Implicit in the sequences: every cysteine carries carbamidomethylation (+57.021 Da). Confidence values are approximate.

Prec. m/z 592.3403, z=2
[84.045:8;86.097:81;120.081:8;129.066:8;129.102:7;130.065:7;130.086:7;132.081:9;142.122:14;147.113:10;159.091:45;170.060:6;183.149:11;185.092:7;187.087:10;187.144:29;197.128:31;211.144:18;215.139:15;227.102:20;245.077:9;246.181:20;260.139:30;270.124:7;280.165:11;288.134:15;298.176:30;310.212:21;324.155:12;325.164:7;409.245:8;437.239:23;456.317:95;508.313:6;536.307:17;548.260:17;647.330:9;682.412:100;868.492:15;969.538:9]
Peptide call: ITTWPEPIVK - near certain
Modifications: none; Elemental formula: C57H90N12O15; Precursor mass error: +1.0 ppm; Share of listed intensity explained: 83%; Backbone bonds with an ion: 6 of 9; Measured neutral mass: 1182.666 Da; Order not shown by the fragments: I1-T2, P5-E6, P7-I8
Ions assigned: E-H2O immonium at 84.045; L/I immonium at 86.097; y1-H2O at 129.102; y1-NH3 at 130.086; y1 at 147.113; W immonium at 159.091; internal PI-CO at 183.149; a2 at 187.144; b2-H2O at 197.128; internal PI at 211.144; b2 at 215.139; internal PE at 227.102; y2 at 246.181; internal TW-CO at 260.139; internal TW-H2O at 270.124; internal TW at 288.134; b3-H2O at 298.176; internal PIV at 310.212; internal PEP at 324.155; internal PEPI at 437.239; y4 at 456.317; internal PEPIV at 536.307; y6 at 682.412; y7 at 868.492; y8 at 969.538

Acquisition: This one is from Ovis aries. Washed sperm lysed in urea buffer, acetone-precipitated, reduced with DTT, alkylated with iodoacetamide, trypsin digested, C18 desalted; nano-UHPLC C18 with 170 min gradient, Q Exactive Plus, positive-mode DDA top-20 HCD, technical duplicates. Proteolytic enzyme: trypsin. For these measurements the instrument was Q Exactive Plus.